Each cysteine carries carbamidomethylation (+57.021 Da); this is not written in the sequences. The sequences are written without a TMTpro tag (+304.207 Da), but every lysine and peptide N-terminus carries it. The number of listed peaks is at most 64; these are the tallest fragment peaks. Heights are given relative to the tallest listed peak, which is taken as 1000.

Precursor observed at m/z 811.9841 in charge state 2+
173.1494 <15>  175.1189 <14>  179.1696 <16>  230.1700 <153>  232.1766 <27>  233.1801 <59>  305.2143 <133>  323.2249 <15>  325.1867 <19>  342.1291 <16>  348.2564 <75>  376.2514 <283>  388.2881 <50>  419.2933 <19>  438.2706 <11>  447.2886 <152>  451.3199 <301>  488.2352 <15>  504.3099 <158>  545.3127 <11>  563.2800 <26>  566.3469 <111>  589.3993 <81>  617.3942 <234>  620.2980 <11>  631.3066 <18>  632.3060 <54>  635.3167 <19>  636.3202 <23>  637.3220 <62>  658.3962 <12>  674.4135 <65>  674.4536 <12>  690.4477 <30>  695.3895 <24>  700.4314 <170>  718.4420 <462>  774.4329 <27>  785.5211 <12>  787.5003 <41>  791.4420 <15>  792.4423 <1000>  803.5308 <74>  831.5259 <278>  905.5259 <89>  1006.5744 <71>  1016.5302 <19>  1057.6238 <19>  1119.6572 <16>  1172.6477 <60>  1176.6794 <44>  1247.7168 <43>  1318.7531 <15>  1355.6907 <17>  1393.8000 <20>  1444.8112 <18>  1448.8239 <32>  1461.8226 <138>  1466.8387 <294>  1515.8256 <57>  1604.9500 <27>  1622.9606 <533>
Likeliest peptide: AAGLTIPEDK - confident
Precursor mass error: +0.0 ppm | Intensity explained: 76% | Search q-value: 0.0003 | Taxon: Python bivittatus | Residues whose order the peaks leave open: none
Annotation:
tag ion 305.21
int(PED) 342.13
a1 348.26
b1 376.25
a2 419.29
b2 447.29
y1 451.32
b3 504.31
y2 566.35
a4 589.40
b4 617.39
a5 690.45
y3 695.39
b5-H2O 700.43
b5 718.44
y4-H2O 774.43
y4 792.44
a6 803.53
b6 831.53
y5 905.53
y6 1006.57
b8 1057.62
y7 1119.66
b9 1172.65
y8 1176.68
y9 1247.72
p 1622.96

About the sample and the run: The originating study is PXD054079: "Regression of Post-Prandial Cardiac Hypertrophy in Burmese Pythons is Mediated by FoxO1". Species of origin: Python bivittatus. The sample: material: heart ventricle tissue; mixed: pooled feeding timepoints (TMT multiplex). Digested with trypsin. Spectra were acquired on Q Exactive HF-X. Peaks come from MaxQuant's processed lists, in which most multiply charged fragments are given as 1+.